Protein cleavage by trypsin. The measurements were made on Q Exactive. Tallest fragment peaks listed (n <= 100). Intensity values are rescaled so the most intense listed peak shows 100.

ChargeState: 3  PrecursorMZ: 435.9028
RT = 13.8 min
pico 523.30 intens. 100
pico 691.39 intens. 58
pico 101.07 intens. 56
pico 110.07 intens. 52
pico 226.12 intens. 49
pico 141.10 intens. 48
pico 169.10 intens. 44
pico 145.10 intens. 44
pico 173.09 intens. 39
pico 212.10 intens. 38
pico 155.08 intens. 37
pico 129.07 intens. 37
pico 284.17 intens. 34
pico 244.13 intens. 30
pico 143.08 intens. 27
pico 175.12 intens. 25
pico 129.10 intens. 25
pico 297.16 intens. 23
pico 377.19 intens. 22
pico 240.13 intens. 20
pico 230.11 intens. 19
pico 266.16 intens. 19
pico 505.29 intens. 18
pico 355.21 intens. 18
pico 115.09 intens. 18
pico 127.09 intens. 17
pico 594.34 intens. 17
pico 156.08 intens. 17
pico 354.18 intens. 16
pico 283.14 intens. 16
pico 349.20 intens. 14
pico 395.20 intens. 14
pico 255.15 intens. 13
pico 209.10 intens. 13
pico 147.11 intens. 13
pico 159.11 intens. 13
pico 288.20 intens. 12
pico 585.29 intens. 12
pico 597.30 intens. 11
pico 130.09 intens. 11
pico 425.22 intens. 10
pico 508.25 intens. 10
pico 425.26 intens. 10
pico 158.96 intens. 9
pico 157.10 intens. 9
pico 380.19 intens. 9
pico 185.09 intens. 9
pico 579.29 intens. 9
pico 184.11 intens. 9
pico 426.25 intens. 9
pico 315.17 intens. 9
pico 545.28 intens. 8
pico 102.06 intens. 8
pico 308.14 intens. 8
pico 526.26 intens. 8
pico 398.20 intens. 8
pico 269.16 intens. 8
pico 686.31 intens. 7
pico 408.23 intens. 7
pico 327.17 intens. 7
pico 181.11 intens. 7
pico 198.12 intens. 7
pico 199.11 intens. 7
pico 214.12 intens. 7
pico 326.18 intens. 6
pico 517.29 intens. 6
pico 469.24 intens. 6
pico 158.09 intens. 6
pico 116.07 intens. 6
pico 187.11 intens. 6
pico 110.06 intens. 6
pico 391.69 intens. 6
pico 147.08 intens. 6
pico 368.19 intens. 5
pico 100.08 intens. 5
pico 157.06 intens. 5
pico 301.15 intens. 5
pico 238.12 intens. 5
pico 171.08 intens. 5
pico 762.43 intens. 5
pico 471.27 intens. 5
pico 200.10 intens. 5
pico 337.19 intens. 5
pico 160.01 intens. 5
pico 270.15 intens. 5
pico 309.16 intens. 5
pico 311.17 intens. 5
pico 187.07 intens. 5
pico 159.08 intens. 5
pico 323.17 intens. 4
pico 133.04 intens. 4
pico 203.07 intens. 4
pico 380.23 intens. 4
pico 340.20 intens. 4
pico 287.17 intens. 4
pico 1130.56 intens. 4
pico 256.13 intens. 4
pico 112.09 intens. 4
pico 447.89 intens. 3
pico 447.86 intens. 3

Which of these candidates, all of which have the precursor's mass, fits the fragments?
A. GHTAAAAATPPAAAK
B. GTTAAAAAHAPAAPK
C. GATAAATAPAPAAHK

Answer: C
Matching the b and y ions to the spectrum gives 3 for A, 4 for B and 11 for C.

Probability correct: 99%
Peak labels: a2+ at 101.07; immonium H at 110.07; b2+ at 129.07; y1-H2O+ at 129.10; y1-NH3+ at 130.09; y1+ at 147.11; b3-H2O+ at 212.10; internal AAA at 214.12; internal ATA-H2O at 226.12; b3+ at 230.11; internal APA at 240.13; internal ATA at 244.13; y2-H2O+ at 266.16; internal TAP at 270.15; b4-H2O+ at 283.14; y2+ at 284.17; b4+ at 301.15; internal APAA at 311.17; internal ATAA at 315.17; internal APAP at 337.19; b5-H2O+ at 354.18; y3+ at 355.21; internal PAAH at 377.19; internal PAPAA at 408.23; b6-H2O+ at 425.22; y4+ at 426.25; y5+ at 523.30; b7-H2O+ at 526.26; internal PAPAAH at 545.28; y6+ at 594.34; b8-H2O+ at 597.30; y7+ at 691.39; y8+ at 762.43